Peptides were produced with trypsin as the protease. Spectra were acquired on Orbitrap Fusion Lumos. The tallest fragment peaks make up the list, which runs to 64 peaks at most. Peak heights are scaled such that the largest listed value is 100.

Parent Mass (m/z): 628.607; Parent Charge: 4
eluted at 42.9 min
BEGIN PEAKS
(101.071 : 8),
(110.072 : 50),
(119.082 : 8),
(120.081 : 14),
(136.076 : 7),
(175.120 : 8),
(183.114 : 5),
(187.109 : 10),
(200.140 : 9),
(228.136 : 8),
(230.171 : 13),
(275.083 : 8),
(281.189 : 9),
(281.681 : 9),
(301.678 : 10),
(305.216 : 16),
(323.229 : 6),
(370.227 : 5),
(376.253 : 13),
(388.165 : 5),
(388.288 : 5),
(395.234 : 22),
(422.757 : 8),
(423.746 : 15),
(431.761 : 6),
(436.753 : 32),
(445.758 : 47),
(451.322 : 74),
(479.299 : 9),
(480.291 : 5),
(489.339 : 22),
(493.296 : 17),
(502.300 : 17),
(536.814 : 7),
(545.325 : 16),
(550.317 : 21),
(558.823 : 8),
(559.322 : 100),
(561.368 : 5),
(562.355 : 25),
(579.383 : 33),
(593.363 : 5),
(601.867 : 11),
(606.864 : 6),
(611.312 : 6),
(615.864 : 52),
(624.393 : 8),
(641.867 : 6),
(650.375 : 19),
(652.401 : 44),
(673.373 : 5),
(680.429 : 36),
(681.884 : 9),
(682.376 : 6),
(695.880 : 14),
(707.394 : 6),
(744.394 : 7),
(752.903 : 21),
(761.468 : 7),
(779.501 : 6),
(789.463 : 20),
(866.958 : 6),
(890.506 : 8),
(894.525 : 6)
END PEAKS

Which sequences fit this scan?
[TMTpro]-AIYHTLNLC[Carbamidomethyl]NIDVTQK[TMTpro] (near certain)

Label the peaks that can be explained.
101.071 (immonium Q) | 110.072 (immonium H) | 136.076 (immonium Y) | 200.140 (LN-CO internal) | 228.136 (LN internal) | 275.083 (C[Carbamidomethyl]N internal) | 281.681 (y2-NH3²⁺) | 305.216 (whole tag) | 376.253 (b1) | 388.165 (NLC[Carbamidomethyl] internal) | 395.234 (b4²⁺) | 436.753 (b5-H2O²⁺) | 445.758 (b5²⁺) | 451.322 (y1) | 489.339 (b2) | 493.296 (b6-H2O²⁺) | 502.300 (b6²⁺) | 550.317 (b7-H2O²⁺) | 559.322 (b7²⁺) | 561.368 (y2-H2O) | 562.355 (y2-NH3) | 579.383 (y2) | 606.864 (b8-H2O²⁺) | 615.864 (b8²⁺) | 652.401 (b3) | 680.429 (y3) | 695.880 (b9²⁺) | 744.394 (b10-NH3²⁺) | 752.903 (b10²⁺) | 761.468 (a4) | 779.501 (y4) | 789.463 (b4) | 866.958 (b12²⁺) | 890.506 (b5) | 894.525 (y5)